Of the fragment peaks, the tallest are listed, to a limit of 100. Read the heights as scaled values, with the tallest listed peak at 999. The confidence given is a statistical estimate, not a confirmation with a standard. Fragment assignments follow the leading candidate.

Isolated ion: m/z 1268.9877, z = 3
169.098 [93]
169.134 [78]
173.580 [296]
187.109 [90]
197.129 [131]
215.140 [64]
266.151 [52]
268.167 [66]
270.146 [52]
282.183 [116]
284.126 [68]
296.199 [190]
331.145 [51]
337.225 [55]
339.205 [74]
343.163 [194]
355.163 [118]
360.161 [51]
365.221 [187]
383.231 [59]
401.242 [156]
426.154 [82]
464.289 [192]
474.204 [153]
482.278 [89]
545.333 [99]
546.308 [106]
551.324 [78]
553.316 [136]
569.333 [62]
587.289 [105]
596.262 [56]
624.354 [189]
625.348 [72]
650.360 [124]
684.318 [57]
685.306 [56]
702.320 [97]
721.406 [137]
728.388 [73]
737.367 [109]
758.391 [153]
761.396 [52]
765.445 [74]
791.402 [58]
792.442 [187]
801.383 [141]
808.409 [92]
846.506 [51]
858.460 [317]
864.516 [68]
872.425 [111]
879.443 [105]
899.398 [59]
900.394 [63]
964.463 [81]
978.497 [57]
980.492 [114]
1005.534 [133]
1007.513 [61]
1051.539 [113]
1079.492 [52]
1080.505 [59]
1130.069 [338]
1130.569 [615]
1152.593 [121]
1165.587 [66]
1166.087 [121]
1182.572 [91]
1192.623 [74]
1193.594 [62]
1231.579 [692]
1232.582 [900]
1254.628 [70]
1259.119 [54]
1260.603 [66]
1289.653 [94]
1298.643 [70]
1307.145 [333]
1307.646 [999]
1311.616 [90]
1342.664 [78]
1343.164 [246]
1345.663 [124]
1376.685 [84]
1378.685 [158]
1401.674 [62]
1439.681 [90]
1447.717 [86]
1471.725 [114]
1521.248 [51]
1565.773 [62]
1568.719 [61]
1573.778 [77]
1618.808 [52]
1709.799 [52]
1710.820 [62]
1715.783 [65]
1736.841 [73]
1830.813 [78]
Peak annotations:
y(5)+: 545.333
y(7)+ +SE: 761.396
y(8)+ +P: 858.460
y(9)+ +F: 1005.534
y(10)+ +F: 1152.593
y(11)+ +H: 1289.653
y(12)+ +S: 1376.685
y(13)+ +A: 1447.717
y(15)+ +C[+45.9877]L: 1709.799
y(20)++: 1130.069
y(21)++ +A: 1165.587
y(24)++ +PGE: 1307.145
y(25)++ +A: 1342.664
y(30)++: 1618.808
b(2)+ +VS: 187.109
b(4)+ +LT: 401.242
b(6)+ +PA: 569.333
b(8)+ +PV: 765.445
b(9)+ +V: 864.516
y(24)-NH3++: 1298.643
b(2)-H2O+: 169.098
b(3)-H2O+: 282.183
b(4)-H2O+: 383.231
b(6)-H2O+: 551.324
b(9)-H2O+: 846.506
PAP internal: 266.151
APV internal: 268.167
TPA internal: 270.146
PGE internal: 284.126
PVV internal: 296.199
APGE internal: 355.163
PAPV internal: 365.221
PAPVV internal: 464.289
PVVW internal: 482.278
PVVWA internal: 553.316
PVVWAA internal: 624.354
y(20)++ isotope: 1130.569
y(21)++ isotope: 1166.087
y(24)++ isotope: 1307.646
Best candidate: VSLTPAPVVWAAPGEAPPELLC[+45.9877]LASHFFPSEGLEVK
Confidence: near certain, 99%
Monoisotopic mass: 3803.9307 Da | Bonds covered: 18 of 35 | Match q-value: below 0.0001 | Species: Mus musculus

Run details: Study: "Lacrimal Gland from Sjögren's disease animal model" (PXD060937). The origin of the sample is Mus musculus. Sample conditions: material: lacrimal gland; strain: NOR/LtJ (NOD-derived); health: Sjögren's disease model (dry eye); time: 38 weeks of age; extract: urea lysate, S-Trap tryptic digest. The digest was prepared with trypsin. Spectra were recorded on Orbitrap Fusion ETD using HCD fragmentation.